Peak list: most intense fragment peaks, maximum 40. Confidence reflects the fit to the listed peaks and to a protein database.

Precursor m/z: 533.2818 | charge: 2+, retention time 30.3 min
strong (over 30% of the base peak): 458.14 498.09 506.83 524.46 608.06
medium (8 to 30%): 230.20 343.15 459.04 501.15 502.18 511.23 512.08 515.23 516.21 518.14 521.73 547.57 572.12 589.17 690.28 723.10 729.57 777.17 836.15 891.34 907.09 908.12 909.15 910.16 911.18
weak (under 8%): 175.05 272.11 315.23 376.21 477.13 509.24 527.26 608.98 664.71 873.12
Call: (+229.16)-LDMTSNR
Assignment confidence: near certain
Modified residues: a TMT 6/10/11-plex tag on the N-terminus; Elemental formula: C40[13C]4H77N12[15N]O15S; Calculated monoisotopic mass: 1064.5487 Da; Mass error: +0.3 ppm; Intensity explained: 51%; Neutral mass: 1064.549 Da; Order taken from the database: none
What each peak is:
y1	175.05
y2-NH3	272.11
a1	315.23
b1	343.15
y3	376.21
b2	458.14
b2 13C	459.04
y4	477.13
precursor-H2O(2+)	524.46
b3	589.17
y5	608.06
y5 13C	608.98
b4	690.28
y6	723.10
b5	777.17
b6	891.34

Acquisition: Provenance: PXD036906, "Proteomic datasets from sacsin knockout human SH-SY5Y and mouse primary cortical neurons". The sample analysed here came from Mus musculus. Proteolytic enzyme: trypsin. Fragmentation method: CID. Expect fragment mass errors of up to 0.5 m/z.